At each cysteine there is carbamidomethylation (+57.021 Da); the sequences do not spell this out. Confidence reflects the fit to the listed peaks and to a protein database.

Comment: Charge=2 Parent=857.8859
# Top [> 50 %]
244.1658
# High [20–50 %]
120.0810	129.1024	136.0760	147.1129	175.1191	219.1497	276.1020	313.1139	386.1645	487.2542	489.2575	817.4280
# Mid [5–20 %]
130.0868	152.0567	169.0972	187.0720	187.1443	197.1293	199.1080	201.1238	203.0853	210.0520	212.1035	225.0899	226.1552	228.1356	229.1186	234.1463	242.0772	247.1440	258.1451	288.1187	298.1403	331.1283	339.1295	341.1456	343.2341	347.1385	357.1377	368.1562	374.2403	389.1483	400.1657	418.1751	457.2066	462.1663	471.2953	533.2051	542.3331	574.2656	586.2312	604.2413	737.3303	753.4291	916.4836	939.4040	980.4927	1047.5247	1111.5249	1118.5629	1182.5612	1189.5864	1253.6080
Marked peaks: 147.1129 (y_1), 244.1658 (y_2), 343.2341 (y_3), 471.2953 (y_4), 542.3331 (y_5), 817.4280 (y_8), 980.4927 (y_9), 1111.5249 (y_10), 1182.5612 (y_11), 1253.6080 (y_12), 187.0720 (b_2), 331.1283 (b_4), 462.1663 (b_5), 533.2051 (b_6), 604.2413 (b_7), 129.1024 (y_1-H2O), 130.0868 (y_1-NH3), 226.1552 (y_2-H2O), 753.4291 (y_8-CH4SO), 1118.5629 (y_11-CH4SO), 313.1139 (b_4-H2O), 586.2312 (b_7-H2O), 276.1020 (SGM internal), 347.1385 (SGMA internal), 418.1751 (M(ox)AAQ internal), 136.0760 (imm(Y))
Potential peptides:
1. ADSGMAAMYGM(ox)AAQVPK, 99%
Chemical formula: C71H115N19O24S3 | Precursor mass error: +2.8 ppm | Intensity explained: 50% | Cleavages seen: 12 of 16 | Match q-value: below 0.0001 | From protein: Sphingosine-1-phosphate lyase (spl-1, Q9Y194) | Protein's organism: Caenorhabditis elegans | Observed mass: 1713.757 Da | Stretches of unproven order: A1-D2, S3-G4, G10-A12

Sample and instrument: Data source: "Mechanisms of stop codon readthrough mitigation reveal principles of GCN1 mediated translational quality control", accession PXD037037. Species in the dataset: Caenorhabditis elegans and Homo sapiens. Protein cleavage by trypsin. MS/MS on Q Exactive HF, fragmentation by HCD.